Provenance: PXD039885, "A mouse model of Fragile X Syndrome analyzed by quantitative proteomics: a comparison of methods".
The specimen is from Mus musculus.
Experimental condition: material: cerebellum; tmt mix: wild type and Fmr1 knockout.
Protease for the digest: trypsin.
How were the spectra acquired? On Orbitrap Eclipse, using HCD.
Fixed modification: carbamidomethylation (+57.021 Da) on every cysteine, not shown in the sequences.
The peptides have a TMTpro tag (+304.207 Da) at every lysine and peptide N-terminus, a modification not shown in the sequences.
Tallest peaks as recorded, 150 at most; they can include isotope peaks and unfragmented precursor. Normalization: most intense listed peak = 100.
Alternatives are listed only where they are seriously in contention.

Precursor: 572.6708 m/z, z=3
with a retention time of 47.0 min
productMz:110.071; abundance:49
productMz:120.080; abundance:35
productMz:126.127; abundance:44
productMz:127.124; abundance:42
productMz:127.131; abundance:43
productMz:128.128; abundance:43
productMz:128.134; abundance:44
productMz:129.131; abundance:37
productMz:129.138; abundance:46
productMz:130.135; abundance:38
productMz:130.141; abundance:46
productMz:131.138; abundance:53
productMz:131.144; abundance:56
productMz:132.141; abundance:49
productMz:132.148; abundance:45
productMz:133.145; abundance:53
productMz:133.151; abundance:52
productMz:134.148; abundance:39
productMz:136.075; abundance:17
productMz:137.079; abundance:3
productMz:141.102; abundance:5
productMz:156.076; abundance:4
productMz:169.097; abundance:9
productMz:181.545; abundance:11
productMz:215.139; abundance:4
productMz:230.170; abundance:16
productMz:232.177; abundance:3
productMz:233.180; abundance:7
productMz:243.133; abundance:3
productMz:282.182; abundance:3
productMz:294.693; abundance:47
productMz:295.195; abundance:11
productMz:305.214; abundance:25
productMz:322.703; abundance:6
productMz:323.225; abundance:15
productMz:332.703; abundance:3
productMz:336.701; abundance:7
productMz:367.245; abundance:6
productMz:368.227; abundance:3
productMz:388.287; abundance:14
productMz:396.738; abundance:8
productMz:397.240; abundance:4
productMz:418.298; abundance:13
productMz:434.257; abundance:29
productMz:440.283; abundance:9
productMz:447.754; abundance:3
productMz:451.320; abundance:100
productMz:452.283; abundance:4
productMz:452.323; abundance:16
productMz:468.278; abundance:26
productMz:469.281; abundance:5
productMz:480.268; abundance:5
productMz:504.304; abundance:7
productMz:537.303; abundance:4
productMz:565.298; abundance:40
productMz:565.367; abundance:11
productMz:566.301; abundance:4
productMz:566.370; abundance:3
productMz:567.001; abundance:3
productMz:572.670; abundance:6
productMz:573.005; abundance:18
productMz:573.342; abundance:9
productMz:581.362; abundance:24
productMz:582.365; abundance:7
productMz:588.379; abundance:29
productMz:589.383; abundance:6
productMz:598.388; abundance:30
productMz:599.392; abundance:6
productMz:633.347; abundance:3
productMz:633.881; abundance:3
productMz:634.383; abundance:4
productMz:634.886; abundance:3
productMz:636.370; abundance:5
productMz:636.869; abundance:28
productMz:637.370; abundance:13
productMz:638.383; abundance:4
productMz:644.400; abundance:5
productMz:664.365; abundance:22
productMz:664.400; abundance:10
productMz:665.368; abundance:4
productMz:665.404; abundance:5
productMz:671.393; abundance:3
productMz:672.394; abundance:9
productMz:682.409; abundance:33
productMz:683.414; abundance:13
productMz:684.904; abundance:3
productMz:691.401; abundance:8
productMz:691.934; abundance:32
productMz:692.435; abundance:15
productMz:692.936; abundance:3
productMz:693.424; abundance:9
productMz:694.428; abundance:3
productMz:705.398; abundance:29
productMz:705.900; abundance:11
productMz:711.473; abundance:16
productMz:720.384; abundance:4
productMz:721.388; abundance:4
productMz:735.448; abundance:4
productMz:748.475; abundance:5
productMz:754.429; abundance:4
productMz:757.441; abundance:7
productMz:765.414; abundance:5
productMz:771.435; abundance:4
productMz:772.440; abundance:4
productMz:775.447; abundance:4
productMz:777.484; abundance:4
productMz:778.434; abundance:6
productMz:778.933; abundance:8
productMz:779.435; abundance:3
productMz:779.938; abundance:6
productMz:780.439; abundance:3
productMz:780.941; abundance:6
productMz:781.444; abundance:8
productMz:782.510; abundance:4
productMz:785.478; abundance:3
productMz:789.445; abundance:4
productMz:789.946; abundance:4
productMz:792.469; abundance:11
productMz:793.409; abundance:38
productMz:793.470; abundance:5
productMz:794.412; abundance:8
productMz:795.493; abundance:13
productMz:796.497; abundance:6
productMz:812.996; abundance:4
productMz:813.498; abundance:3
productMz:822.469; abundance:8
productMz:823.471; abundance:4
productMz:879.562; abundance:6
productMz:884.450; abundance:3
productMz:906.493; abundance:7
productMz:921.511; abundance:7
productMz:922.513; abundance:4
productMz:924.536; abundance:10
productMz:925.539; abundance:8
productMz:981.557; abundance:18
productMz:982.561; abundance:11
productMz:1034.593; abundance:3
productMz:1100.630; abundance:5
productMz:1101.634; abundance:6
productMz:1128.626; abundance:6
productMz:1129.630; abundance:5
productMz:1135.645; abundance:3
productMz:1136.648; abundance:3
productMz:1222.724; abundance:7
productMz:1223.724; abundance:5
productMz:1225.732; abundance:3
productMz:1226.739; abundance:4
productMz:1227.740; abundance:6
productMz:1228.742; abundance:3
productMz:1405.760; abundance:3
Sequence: YLTLEGFHK, almost certain
Mods: only the fixed ones | Monoisotopic mass: 1714.9903 Da | Error: +0.1 ppm | Backbone bonds with an ion: 8 of 8 | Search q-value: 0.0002 | Protein match: HECT domain E3 ubiquitin protein ligase 4 (Hectd4, E9Q2E4) | Species: Mus musculus | Order not fixed by the main ion series: none
Explained peaks: 110.071 -> immonium H | 120.080 -> immonium F | 126.127 -> reporter ion | 127.124 -> reporter ion | 127.131 -> reporter ion | 128.128 -> reporter ion | 128.134 -> reporter ion | 129.131 -> reporter ion | 129.138 -> reporter ion | 130.135 -> reporter ion | 130.141 -> reporter ion | 131.138 -> reporter ion | 131.144 -> reporter ion | 132.141 -> reporter ion | 132.148 -> reporter ion | 133.145 -> reporter ion | 133.151 -> reporter ion | 134.148 -> reporter ion | 136.075 -> immonium Y | 137.079 -> immonium Y iso1 | 215.139 -> int(LT) | 243.133 -> int(LE) | 294.693 -> y2^2+ | 295.195 -> y2^2+ iso1 | 305.214 -> cleaved tag | 368.227 -> y3^2+ | 396.738 -> y4^2+ | 397.240 -> y4^2+ iso1 | 440.283 -> a1 | 451.320 -> y1 | 452.323 -> y1 iso1 | 468.278 -> b1 | 469.281 -> b1 iso1 | 567.001 -> p-NH3^3+ | 572.670 -> p^3+ | 581.362 -> b2 | 582.365 -> b2 iso1 | 588.379 -> y2 | 589.383 -> y2 iso1 | 633.347 -> b8^2+ | 664.400 -> b3-H2O | 665.404 -> b3-H2O iso1 | 682.409 -> b3 | 683.414 -> b3 iso1 | 735.448 -> y3 | 775.447 -> y4-NH3 | 777.484 -> b4-H2O | 792.469 -> y4 | 793.470 -> y4 iso1 | 795.493 -> b4 | 796.497 -> b4 iso1 | 921.511 -> y5 | 922.513 -> y5 iso1 | 924.536 -> b5 | 925.539 -> b5 iso1 | 981.557 -> b6 | 982.561 -> b6 iso1 | 1034.593 -> y6 | 1100.630 -> a7 | 1101.634 -> a7 iso1 | 1128.626 -> b7 | 1129.630 -> b7 iso1 | 1135.645 -> y7 | 1136.648 -> y7 iso1
Further peaks fit a co-eluting peptide: EMVELPLRHPALFK/4 at m/z 572.84, with 565.298 -> b2 | 598.388 -> y2 | 664.365 -> b3 | 711.473 -> y3 | 782.510 -> y4 | 793.409 -> b4 | 879.562 -> y5 | 906.493 -> b5